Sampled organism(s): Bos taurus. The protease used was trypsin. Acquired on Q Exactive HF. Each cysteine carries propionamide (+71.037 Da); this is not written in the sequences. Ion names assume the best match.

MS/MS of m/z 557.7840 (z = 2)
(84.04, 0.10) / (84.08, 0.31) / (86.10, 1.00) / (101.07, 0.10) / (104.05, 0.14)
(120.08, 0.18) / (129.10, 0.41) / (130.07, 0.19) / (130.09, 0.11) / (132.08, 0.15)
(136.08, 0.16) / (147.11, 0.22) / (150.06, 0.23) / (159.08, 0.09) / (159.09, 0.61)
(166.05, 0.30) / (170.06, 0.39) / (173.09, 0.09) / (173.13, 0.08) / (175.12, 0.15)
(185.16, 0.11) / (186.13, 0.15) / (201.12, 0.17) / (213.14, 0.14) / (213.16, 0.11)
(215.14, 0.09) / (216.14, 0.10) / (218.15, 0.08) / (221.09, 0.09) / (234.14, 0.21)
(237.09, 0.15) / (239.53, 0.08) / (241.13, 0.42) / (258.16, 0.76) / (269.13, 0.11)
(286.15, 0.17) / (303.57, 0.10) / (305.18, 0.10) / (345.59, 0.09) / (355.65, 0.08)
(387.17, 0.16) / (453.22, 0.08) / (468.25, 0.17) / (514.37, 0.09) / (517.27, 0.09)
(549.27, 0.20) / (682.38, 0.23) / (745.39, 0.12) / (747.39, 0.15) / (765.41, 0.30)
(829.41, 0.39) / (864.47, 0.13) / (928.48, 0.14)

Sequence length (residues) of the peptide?
Number of residues: 9.

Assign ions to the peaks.
K-NH3 immonium	84.08
L/I immonium	86.10
M immonium	104.05
y1-H2O	129.10
y1-NH3	130.09
Y immonium	136.08
y1	147.11
W immonium	159.09
int TL	215.14
y2-H2O	216.14
y2	234.14
a2	258.16
b2	286.15
y3	305.18
y4	468.25
precursor-NH3++	549.27
y6	682.38
y7-CH4SO	765.41
y7	829.41
y8	928.48

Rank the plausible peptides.
WVM[Oxidation]TLYASK 99%

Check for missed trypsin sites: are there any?
No, none.

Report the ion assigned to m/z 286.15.
For m/z 286.15, the assignment is b2: the first 2 residues (WV), charge 1+.